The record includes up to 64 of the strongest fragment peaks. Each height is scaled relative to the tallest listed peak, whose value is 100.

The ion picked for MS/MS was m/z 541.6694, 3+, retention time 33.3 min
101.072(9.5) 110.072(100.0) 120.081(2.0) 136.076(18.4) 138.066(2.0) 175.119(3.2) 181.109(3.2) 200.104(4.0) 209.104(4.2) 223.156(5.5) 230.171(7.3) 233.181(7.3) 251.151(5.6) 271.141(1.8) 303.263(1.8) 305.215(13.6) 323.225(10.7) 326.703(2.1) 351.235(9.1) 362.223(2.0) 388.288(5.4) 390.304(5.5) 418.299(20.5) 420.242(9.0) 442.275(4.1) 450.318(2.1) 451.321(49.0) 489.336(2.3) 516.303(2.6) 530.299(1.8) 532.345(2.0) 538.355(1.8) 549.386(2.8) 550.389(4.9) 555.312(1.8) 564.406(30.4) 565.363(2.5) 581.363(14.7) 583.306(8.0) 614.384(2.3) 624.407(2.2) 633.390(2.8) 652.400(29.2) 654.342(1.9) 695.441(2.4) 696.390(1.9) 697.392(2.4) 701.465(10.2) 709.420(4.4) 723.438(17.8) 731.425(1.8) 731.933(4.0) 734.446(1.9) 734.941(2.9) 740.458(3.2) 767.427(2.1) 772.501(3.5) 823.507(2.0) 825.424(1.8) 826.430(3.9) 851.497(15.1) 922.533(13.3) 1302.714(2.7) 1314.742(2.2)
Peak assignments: 101.072 [imm Q] | 110.072 [imm H] | 136.076 [imm Y] | 181.109 [internal AH-CO] | 200.104 [internal AQ] | 209.104 [internal AH] | 223.156 [internal HL-CO] | 251.151 [internal HL] | 271.141 [internal AAQ] | 305.215 [tag ion] | 351.235 [y3(2+)] | 390.304 [a1] | 418.299 [b1] | 442.275 [y5-NH3(2+)] | 451.321 [y1] | 530.299 [b7(2+)] | 564.406 [y2] | 581.363 [b2] | 624.407 [a3] | 652.400 [b3] | 695.441 [a4] | 701.465 [y3] | 723.438 [b4] | 772.501 [y4] | 823.507 [a5] | 851.497 [b5] | 922.533 [b6]
Assignment: [TMTpro]-LYAAQAHLK[TMTpro]
Conf.: 99%
Close rivals: none close
Modifications: a TMTpro tag on the N-terminus and a TMTpro tag on K9
Molecular formula: C63[13C]14H125N15[15N]4O18
Error: +3.9 ppm
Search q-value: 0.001
Termini: one end was not made by the enzyme
Order taken from the database: none

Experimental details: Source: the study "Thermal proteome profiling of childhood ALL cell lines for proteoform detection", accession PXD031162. The sample was prepared from Homo sapiens. Sample conditions: material: cells; health: childhood B cell precursor acute lymphoblastic leukemia; extract: soluble protein after heat treatment; fraction: 56. The proteins were cleaved with trypsin. Instrument: Q Exactive HF, HCD.